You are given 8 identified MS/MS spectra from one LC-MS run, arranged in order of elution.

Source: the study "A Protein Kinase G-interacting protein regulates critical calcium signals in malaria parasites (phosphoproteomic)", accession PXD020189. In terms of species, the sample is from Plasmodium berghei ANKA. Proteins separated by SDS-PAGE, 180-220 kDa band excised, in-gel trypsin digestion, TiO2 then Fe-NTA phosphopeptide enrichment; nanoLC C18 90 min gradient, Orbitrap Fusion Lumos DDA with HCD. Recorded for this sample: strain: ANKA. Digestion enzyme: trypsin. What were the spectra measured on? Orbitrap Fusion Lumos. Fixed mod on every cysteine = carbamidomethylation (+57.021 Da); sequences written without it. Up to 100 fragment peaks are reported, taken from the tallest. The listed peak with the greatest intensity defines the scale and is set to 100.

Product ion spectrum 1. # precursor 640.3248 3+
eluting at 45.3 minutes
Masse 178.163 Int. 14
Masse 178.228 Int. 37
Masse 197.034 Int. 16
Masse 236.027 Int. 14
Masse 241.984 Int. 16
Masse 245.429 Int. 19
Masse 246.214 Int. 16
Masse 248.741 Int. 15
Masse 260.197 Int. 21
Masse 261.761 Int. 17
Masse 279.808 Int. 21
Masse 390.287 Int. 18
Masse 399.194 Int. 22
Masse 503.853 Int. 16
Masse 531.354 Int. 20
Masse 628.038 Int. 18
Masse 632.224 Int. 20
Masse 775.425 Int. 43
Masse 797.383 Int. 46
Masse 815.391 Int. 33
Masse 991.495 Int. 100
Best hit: KLENDQSISEEDTGILK, 90%
Precursor error: -0.3 ppm
Assigned peaks: y2 = 260.197, y5 = 531.354, y7 = 775.425, y9 = 991.495, b7 = 815.391, b7-18 = 797.383, b7-18^2 = 399.194

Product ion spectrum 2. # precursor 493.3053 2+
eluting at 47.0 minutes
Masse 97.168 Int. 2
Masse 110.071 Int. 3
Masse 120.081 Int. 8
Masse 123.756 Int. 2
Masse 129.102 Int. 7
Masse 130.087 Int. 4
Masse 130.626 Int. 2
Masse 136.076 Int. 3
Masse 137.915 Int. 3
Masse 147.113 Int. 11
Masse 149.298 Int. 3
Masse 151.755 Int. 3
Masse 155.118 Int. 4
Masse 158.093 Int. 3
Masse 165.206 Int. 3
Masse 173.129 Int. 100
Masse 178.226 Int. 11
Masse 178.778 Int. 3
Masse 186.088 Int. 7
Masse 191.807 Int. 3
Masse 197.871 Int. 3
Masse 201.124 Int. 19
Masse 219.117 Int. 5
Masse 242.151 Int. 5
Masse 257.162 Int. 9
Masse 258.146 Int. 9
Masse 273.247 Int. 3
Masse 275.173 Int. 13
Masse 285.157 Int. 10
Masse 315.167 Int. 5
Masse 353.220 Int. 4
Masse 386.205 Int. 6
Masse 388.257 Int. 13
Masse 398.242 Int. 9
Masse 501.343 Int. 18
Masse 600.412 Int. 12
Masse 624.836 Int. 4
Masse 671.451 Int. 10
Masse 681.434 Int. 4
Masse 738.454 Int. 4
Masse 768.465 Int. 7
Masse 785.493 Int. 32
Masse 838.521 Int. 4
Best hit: SLNAVIIQK, 99%
Precursor error: -0.7 ppm
Assigned peaks: y1 = 147.113, y2 = 275.173, y3 = 388.257, y4 = 501.343, y5 = 600.412, y6 = 671.451, y7 = 785.493, b2 = 201.124, b3 = 315.167, b4 = 386.205, y1-18 = 129.102, y1-17 = 130.087, y2-18 = 257.162, y2-17 = 258.146, y7-17 = 768.465, a2 = 173.129, int. NA-28 = 158.093, int. NA = 186.088, int. IQ = 242.151, int. NAV = 285.157, int. LNAV = 398.242

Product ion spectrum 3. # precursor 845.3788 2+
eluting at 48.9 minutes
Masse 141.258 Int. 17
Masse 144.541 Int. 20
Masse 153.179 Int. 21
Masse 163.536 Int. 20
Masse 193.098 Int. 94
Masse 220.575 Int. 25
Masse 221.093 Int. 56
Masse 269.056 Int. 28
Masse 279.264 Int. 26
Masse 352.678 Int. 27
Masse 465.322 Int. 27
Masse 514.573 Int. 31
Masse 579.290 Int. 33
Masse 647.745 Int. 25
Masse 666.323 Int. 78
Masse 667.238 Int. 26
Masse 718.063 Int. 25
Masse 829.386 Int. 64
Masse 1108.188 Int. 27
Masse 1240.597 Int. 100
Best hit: GYNDPSNLYSGNFNK, 90%
Precursor error: -0.0 ppm
Assigned peaks: y5 = 579.290, y6 = 666.323, y7 = 829.386, y11 = 1240.597, b2 = 221.093, a2 = 193.098

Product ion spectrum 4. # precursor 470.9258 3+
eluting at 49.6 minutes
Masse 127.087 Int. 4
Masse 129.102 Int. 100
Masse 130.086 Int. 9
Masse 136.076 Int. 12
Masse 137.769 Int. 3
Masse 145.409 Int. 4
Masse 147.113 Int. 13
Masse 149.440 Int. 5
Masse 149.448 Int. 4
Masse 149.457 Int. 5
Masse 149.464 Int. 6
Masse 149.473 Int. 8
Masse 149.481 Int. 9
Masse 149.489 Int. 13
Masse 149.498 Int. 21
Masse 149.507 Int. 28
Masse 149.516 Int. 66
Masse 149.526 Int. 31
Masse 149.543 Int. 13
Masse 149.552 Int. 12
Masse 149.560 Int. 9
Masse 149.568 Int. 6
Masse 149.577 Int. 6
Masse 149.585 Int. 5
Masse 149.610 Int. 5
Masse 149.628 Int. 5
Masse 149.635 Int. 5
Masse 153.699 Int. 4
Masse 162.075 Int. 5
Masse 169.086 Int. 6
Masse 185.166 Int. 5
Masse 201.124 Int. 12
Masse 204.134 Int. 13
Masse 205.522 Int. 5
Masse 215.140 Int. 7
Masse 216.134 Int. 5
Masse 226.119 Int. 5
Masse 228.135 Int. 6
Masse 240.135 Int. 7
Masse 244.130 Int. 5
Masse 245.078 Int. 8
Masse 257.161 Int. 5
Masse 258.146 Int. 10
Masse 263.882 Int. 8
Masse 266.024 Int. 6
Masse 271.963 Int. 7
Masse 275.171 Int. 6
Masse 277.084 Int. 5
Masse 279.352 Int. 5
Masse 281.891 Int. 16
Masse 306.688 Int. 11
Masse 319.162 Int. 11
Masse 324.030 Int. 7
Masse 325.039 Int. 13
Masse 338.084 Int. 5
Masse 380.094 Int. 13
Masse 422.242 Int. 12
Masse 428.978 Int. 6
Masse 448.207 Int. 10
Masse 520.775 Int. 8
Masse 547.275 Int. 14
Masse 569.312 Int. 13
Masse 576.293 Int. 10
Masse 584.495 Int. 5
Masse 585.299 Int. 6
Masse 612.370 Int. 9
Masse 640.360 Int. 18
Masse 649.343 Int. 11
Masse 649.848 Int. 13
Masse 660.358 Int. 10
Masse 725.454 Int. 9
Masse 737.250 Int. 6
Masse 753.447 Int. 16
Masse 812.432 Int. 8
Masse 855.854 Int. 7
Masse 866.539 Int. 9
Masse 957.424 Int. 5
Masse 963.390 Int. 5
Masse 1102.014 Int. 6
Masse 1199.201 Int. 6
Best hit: LKEDLDKFFQK, 90%
Precursor error: +0.1 ppm
Assigned peaks: y1 = 147.113, y2 = 275.171, y3 = 422.242, y4 = 569.312, y6 = 812.432, y8^2 = 520.775, y9^2 = 585.299, y10^2 = 649.343, y1-18 = 129.102, y1-17 = 130.086, y2-18 = 257.161, y2-17 = 258.146, y9-18^2 = 576.293, y10^2 13C = 649.848

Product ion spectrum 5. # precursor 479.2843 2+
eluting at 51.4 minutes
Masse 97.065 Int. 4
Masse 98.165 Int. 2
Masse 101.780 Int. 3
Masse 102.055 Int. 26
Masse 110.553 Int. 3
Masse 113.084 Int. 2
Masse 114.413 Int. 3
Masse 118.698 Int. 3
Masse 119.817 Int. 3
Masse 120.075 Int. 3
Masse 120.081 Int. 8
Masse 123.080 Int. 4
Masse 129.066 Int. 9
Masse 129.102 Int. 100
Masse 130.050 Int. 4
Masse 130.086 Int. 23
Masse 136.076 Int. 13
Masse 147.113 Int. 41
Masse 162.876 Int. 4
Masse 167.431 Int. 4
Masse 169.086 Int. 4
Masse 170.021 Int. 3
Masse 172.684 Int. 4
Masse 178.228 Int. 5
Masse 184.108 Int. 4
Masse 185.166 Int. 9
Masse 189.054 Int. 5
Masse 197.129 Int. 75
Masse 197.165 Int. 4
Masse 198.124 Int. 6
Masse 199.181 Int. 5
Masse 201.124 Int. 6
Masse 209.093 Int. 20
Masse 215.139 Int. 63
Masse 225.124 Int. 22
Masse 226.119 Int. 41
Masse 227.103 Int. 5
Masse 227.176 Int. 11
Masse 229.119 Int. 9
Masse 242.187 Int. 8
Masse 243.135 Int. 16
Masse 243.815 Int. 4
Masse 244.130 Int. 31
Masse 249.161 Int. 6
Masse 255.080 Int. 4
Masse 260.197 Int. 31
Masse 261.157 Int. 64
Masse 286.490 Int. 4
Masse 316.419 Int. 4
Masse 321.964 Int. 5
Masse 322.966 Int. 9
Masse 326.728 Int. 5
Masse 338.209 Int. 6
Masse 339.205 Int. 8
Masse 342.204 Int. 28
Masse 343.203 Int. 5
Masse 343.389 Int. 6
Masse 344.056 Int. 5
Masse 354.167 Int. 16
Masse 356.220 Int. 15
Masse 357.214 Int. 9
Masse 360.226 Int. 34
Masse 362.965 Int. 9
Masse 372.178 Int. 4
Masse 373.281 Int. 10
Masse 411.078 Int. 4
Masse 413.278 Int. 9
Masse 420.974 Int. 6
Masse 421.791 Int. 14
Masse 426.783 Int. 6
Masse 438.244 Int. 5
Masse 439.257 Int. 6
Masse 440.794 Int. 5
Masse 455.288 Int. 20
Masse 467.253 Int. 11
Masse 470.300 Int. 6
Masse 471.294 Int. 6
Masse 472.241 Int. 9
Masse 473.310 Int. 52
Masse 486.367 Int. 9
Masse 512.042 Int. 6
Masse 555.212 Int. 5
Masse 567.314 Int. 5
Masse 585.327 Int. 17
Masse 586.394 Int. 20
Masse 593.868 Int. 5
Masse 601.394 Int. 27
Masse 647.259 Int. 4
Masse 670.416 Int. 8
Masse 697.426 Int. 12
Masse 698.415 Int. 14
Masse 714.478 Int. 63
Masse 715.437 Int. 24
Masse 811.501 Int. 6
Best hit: EIEILVNK, 99%
Precursor error: -0.2 ppm
Assigned peaks: y1 = 147.113, y2 = 261.157, y3 = 360.226, y4 = 473.310, y5 = 586.394, y6 = 715.437, b2 = 243.135, b3 = 372.178, y1-18 = 129.102, y1-17 = 130.086, y2-17 = 244.130, y3-17 = 343.203, y6-17 = 698.415, y7-17 = 811.501, b2-18 = 225.124, b3-18 = 354.167, b4-18 = 467.253, a1 = 102.055, a2 = 215.139, int. IEI-18 = 338.209, int. IEI = 356.220, int. EILV = 455.288

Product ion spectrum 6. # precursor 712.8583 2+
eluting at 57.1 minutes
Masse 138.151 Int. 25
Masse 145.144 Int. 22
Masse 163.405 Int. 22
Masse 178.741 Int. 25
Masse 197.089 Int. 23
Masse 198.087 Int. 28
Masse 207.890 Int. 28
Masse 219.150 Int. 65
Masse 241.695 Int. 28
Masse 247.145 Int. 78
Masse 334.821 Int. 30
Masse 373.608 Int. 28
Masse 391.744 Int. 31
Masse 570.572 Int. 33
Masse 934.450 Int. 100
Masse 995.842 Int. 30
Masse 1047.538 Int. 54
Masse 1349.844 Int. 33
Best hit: VFMITGDNIDTAK, 90%
Precursor error: +0.2 ppm
Assigned peaks: y9 = 934.450, y10 = 1047.538, b2 = 247.145, a2 = 219.150

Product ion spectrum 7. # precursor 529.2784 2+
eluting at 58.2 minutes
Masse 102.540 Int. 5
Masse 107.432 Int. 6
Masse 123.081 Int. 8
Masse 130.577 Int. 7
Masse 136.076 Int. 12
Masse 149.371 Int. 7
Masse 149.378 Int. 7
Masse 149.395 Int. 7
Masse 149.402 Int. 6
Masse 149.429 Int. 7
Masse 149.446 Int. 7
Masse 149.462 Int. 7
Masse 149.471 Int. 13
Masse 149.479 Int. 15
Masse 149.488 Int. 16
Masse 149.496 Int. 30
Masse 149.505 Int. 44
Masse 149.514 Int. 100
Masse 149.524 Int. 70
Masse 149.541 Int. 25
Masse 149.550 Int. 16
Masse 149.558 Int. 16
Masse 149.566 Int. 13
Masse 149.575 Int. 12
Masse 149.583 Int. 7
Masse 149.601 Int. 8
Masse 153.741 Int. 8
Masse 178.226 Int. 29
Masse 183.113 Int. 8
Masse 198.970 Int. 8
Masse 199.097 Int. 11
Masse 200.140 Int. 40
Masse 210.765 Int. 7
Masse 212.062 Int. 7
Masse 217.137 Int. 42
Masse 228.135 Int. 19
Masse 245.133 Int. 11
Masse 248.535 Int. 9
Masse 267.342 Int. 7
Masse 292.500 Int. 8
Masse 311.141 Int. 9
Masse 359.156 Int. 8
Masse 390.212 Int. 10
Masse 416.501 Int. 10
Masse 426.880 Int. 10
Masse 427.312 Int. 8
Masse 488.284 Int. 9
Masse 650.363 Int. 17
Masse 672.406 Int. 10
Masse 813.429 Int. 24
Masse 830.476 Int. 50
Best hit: MLYFISQR, 90%
Precursor error: -0.4 ppm
Assigned peaks: y3 = 390.212, y5 = 650.363, y6 = 813.429, b2 = 245.133, a2 = 217.137, immonium Y = 136.076

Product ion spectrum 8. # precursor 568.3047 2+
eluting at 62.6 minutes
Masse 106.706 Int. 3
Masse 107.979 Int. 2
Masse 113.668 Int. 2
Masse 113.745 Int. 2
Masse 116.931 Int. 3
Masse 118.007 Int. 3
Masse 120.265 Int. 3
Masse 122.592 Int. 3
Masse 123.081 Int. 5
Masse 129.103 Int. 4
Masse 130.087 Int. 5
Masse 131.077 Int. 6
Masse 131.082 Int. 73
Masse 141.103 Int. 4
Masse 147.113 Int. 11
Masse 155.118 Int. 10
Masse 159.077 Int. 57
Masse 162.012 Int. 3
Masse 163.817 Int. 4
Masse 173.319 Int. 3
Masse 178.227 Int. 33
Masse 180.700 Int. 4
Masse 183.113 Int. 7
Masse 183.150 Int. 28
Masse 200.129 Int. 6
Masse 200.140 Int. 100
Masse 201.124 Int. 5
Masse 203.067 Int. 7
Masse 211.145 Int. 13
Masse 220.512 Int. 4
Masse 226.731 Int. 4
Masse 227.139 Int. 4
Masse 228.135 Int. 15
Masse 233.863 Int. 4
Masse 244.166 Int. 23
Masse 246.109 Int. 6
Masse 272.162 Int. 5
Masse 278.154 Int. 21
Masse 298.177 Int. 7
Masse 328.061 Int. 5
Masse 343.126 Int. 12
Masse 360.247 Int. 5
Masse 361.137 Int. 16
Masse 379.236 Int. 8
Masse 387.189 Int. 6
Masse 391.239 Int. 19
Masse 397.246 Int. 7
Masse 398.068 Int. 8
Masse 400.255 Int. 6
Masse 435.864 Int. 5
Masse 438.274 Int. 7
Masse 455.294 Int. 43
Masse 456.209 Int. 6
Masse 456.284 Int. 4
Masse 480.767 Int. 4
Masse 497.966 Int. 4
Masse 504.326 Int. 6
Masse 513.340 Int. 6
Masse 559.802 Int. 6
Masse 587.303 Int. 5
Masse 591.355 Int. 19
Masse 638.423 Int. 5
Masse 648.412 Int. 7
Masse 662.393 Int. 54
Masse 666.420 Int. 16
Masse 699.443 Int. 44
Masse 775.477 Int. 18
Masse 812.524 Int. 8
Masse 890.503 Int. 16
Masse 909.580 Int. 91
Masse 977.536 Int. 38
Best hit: SASDIASIIMK, 99%
Precursor error: -0.5 ppm
Assigned peaks: y1 = 147.113, y2 = 278.154, y3 = 391.239, y4 = 504.326, y5 = 591.355, y6 = 662.393, y7 = 775.477, y8 = 890.503, y9 = 977.536, b2 = 159.077, b3 = 246.109, b4 = 361.137, y1-18 = 129.103, y1-17 = 130.087, y7-18^2 = 379.236, b4-18 = 343.126, b5-18 = 456.209, a2 = 131.082, int. IAS = 272.162, int. ASDI = 387.189
Probably mixed in: NIPISVIGVPK, charge 2, m/z 568.86; its peaks: b2 = 228.135, y2 = 244.166, y4 = 400.255, b4 = 438.274, y5 = 513.340, y7 = 699.443, y8 = 812.524, y9 = 909.580